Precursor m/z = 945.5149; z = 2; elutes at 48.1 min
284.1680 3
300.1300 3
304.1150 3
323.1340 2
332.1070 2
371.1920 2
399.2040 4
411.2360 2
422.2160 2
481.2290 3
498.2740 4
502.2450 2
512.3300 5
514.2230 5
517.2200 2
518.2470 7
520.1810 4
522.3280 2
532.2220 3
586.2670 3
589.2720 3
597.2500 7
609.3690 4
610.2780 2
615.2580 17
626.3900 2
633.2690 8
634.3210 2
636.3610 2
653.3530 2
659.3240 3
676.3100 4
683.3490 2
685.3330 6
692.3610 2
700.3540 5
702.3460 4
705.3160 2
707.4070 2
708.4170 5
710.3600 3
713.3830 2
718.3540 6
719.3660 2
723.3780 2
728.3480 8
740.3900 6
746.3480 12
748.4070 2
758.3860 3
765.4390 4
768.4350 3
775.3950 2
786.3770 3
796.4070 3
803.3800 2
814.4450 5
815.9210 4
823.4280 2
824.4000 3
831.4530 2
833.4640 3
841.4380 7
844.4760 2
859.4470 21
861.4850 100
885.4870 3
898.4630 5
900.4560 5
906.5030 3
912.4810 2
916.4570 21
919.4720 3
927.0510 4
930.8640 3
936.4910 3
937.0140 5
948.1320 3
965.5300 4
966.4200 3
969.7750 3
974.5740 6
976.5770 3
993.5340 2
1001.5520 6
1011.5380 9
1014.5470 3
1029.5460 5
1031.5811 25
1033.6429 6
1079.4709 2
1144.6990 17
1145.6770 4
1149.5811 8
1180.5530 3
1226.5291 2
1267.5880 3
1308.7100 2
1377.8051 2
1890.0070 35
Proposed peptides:
- ITSSEDLLGLPGANVYIK | secure, 99%
Formula: C85H140N20O28; Monoisotopic mass: 1889.0146 Da; Share of listed intensity explained: 55%; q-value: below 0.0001; Precursor neutral mass: 1889.015 Da; Order not fixed by the main ion series: I1-E5, P11-G12, V15-K18
Fragment assignments:
ion	m/z
internal-SSE	304.1150
internal-SED	332.1070
b4-H2O	371.1920
b5	518.2470
y4	522.3280
b6-H2O	615.2580
b6	633.2690
y5	636.3610
y6	707.4070
b7-H2O	728.3480
b7	746.3480
b8-H2O	841.4380
b8	859.4470
y8	861.4850
b9-H2O	898.4630
b9	916.4570
parent-H2O++	936.4910
parent-NH3++	937.0140
y9	974.5740
a10	1001.5520
b10-H2O	1011.5380
y10-NH3	1014.5470
b10	1029.5460
y10	1031.5811
parent	1890.0070

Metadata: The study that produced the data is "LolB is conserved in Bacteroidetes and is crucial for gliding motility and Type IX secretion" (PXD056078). The sample comes from Flavobacterium johnsoniae. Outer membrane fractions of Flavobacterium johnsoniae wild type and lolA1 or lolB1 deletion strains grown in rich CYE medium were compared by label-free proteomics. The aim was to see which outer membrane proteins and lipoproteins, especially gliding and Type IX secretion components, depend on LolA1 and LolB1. The digestion used trypsin. Note that the instrument was timsTOF Pro.